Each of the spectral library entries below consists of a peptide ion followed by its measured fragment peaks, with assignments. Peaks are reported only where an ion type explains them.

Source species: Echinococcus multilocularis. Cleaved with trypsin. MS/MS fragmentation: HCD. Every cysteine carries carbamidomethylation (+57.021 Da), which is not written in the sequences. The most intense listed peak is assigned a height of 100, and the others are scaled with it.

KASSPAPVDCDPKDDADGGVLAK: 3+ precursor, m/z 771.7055
185.165 ... 14 int VL-CO
200.139 ... 25 b2+
213.160 ... 26 int VL
218.150 ... 53 y2+
226.154 ... 31 int PK
284.197 ... 79 int VLA
287.171 ... 14 b3+
312.153 ... 20 int PVD
331.233 ... 35 y3+
374.202 ... 17 b4+
542.293 ... 38 b6+
544.348 ... 30 y6+
544.785 ... 14 y11++
587.212 ... 47 int PVDCD
593.309 ... 100 y12++
730.415 ... 13 y8+
845.441 ... 19 y9+
853.444 ... 21 b9+
886.412 ... 49 y17++
942.417 ... 14 b19++
960.460 ... 51 y10+
970.458 ... 37 y19++
1128.500 ... 84 b11+
1185.610 ... 50 y12+
P(correct): 99%